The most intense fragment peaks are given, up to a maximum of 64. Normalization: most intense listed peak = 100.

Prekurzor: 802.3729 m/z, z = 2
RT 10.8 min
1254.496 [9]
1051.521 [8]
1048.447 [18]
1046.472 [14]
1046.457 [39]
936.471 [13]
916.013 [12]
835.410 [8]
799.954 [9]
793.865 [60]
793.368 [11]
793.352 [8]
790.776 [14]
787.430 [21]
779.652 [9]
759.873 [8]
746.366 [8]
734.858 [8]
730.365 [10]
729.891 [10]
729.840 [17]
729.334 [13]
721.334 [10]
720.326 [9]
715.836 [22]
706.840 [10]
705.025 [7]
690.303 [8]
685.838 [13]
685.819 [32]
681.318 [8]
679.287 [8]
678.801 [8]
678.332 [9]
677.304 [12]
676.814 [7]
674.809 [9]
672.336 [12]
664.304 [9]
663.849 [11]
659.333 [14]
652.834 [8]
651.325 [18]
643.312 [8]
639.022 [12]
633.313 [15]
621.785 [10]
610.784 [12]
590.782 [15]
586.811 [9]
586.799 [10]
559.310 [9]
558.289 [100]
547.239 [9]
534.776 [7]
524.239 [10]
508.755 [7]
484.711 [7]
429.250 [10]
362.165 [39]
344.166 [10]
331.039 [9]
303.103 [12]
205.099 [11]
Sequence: [+42.0106]-MEEGGRDKTPVQSQ
Est. probability: 0.99
Not ruled out: none
Mods: acetylation on the N-terminus; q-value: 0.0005; Protein's organism: Mus musculus
Marked peaks: 558.289 (y5) | 793.865 (precursor-NH3^2) | 362.165 (y3) | 1046.457 (b9) | 685.819 (b12^2) | 715.836 (y13^2) | 787.430 (y7) | 651.325 (y12^2) | 729.840 (b13^2 iso1) | 659.333 (y6) | 729.334 (b13^2) | 677.304 (b12-NH3^2) | 303.103 (b2) | 793.368 (precursor-H2O^2) | 621.785 (b11^2) | 706.840 (y13-H2O^2) | 586.799 (y11^2) | 720.326 (b13-H2O^2) | 676.814 (b12-H2O^2)

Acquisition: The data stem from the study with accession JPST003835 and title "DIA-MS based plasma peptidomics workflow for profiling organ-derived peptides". Organism(s): Mus musculus. Conditions of this sample: material: kidney; extract: endogenous peptide extract. Enzyme field: none; sample not digested. Acquired on timsTOF HT.